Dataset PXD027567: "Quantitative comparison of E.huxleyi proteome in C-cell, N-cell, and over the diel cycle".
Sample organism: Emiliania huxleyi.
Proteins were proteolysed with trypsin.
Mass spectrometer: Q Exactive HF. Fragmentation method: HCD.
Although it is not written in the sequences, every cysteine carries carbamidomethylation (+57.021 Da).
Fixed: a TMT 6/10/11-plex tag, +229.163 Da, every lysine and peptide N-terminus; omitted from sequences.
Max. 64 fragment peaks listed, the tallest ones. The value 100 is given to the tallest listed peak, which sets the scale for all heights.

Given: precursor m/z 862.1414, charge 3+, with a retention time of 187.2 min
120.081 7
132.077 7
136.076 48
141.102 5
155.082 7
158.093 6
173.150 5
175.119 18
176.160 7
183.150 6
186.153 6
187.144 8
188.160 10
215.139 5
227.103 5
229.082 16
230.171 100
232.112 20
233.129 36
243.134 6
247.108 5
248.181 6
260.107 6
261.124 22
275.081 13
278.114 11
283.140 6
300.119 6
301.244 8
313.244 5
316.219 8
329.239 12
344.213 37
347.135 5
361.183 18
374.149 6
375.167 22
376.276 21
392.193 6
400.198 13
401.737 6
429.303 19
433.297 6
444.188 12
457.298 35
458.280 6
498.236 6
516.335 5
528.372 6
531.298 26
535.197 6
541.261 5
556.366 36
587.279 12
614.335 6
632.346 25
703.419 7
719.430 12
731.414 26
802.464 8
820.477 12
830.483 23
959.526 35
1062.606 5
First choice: NLVYTLEAYSVSAKPEGER
Confidence: secure, 99%
Mods: only the fixed ones
Chemical formula: C110[13C]8H188N26[15N]2O36
Monoisotopic mass: 2583.3950 Da
Precursor error: +2.8 ppm
Share of listed intensity explained: 43%
Backbone bonds with an ion: 9 of 18
Measured neutral mass: 2583.402 Da
Peak assignments: tag ion at 230.171, immonium Y at 136.076, b1 at 344.213, b3 at 556.366, b2 at 457.298, a2 at 429.303, y1 at 175.119, y3 at 361.183, b4 at 719.430, y5 at 587.279, b5 at 820.477, a1 at 316.219, b5-H2O at 802.464, y1-NH3 at 158.093, a3 at 528.372, int. SAK at 516.335, b7 at 1062.606